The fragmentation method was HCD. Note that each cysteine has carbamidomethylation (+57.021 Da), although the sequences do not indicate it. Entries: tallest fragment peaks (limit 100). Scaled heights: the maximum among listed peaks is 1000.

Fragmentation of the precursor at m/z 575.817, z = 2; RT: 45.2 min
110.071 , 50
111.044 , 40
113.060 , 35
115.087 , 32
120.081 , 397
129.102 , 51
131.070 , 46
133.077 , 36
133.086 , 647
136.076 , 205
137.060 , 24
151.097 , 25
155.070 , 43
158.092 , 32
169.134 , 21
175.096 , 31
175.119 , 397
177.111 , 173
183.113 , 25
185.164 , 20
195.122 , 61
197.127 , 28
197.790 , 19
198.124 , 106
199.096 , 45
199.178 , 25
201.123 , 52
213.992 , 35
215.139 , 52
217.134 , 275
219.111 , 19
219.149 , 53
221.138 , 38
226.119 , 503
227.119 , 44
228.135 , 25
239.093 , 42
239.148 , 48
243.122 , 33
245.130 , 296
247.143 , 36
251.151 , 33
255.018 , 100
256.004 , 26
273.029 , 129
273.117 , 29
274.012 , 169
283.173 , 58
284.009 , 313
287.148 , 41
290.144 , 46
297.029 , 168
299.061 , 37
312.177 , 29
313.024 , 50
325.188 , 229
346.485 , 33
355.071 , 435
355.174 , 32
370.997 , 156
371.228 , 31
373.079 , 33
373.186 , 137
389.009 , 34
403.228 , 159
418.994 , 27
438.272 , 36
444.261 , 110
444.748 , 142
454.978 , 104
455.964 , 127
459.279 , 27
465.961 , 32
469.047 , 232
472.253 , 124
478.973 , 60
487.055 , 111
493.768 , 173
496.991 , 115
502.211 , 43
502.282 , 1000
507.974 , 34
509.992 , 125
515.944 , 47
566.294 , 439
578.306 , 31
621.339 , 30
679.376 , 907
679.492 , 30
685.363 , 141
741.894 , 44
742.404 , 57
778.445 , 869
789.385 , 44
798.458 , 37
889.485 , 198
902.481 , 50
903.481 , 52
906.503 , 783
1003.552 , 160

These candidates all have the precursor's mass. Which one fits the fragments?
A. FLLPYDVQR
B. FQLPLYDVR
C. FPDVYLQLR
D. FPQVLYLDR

D, peptide FPQVLYLDR. Matched b and y ion counts: 3 for A, 3 for B, 5 for C and 12 for D.

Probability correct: 99%
Interpreted peaks: y1 175.119; y2 290.144; y3 403.228; y4 566.294; y5 679.376; y6 778.445; y7 906.503; y8 1003.552; y8^2 502.282; b2 245.130; b3 373.186; b4 472.253; y1-17 158.092; y2-17 273.117; y7-17 889.485; y7-18^2 444.748; y8-17^2 493.768; b2-18 227.119; b3-18 355.174; a2 217.134; a4 444.261; int PQ-28 198.124; int PQ 226.119; int QV 228.135; int PQV 325.188; int PQVL 438.272; F immonium 120.081; Y immonium 136.076